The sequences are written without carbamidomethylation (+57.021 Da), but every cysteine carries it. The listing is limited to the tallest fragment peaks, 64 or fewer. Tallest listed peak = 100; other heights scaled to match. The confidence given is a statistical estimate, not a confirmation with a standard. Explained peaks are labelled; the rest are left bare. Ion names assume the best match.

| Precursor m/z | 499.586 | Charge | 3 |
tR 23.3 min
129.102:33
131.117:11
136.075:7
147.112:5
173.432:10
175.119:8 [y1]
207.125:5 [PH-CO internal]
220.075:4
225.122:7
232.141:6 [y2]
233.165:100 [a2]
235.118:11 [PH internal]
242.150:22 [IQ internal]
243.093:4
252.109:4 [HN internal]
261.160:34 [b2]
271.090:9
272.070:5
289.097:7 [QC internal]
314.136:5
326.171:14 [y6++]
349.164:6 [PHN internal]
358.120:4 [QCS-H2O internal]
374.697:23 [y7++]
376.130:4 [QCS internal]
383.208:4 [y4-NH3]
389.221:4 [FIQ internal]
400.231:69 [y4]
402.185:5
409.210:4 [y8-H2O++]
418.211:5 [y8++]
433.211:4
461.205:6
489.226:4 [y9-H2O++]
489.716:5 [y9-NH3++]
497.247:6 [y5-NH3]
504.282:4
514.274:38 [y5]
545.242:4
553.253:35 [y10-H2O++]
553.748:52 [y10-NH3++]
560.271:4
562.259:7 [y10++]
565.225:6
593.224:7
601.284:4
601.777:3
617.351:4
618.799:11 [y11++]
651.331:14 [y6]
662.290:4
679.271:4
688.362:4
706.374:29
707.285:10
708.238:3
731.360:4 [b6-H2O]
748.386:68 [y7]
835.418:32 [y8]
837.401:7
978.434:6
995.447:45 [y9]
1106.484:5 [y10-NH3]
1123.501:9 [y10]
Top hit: LFIQCSPHNPAGR
Chance of being right: 0.99
PTMs: only the fixed ones
Molecular formula: C65H101N21O18S
Monoisotopic mass: 1495.7354 Da
Share of listed intensity explained: 75%
Bond coverage: 10 of 12
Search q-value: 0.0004
Protein match: cysteine-S-conjugate beta-lyase (hly, D5RAN2)

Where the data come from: Biological source: Fusobacterium nucleatum subsp. nucleatum ATCC 23726. Sample details: strain: ATCC 23726. The proteins were cleaved with trypsin. Setup: Orbitrap Fusion, HCD.